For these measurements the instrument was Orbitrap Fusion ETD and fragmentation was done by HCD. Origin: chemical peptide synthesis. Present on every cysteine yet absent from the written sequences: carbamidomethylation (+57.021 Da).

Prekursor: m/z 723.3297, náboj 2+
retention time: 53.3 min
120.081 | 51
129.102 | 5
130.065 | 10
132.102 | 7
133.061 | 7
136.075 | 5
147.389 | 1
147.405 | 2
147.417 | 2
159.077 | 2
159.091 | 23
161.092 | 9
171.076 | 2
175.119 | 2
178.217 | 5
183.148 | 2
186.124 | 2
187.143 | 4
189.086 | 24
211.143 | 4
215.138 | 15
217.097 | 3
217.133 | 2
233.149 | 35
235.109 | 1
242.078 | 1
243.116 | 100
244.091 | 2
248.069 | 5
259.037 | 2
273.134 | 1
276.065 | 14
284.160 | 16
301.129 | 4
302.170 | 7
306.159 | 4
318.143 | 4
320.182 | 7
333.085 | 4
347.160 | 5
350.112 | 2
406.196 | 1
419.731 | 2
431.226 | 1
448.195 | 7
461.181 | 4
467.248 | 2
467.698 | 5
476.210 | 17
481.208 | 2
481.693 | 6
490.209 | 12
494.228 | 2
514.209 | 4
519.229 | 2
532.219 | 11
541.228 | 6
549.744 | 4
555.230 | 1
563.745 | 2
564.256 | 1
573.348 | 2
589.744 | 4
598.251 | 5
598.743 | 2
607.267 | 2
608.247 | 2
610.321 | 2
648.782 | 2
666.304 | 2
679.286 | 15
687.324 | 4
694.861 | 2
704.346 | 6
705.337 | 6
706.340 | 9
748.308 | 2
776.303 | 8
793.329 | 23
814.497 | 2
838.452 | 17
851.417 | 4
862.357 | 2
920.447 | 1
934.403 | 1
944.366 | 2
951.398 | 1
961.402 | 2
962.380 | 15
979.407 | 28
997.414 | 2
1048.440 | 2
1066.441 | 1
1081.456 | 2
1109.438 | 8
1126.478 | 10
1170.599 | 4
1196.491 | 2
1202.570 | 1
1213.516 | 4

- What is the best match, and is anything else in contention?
  * DCGKAFNWFSTL (confidence 99%)

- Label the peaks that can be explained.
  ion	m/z
imm. F	120.08
y1	132.10
imm. W	159.09
int ST-CO	161.09
int ST-H2O	171.08
int GK	186.12
int ST	189.09
y2-H2O	215.14
int FS-H2O	217.10
y2	233.15
int FS	235.11
a2	248.07
int NW-CO	273.13
b2	276.07
int NW	301.13
y3-H2O	302.17
y3	320.18
b3	333.09
int FNW	448.20
b4	461.18
y4	467.25
b8-H2O++	481.21
b8-NH3++	481.69
b8++	490.21
b5-H2O	514.21
int AFNW	519.23
b5	532.22
b9-NH3++	555.23
b9++	563.75
b9++ M+1	564.26
b10-H2O++	598.25
b10-NH3++	598.74
b10++	607.27
b11-H2O++	648.78
b6	679.29
b7-NH3	776.30
b7	793.33
b8-H2O	961.40
b8-NH3	962.38
b8	979.41
b9-NH3	1109.44
b9	1126.48
y10	1170.60
b10-NH3	1196.49
b10	1213.52

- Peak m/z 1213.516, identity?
  m/z 1213.516: b10, the first 10 residues (DCGKAFNWFS), charge 1+.

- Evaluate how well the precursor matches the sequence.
  Theory gives m/z 723.3295; the error is then +0.2 ppm.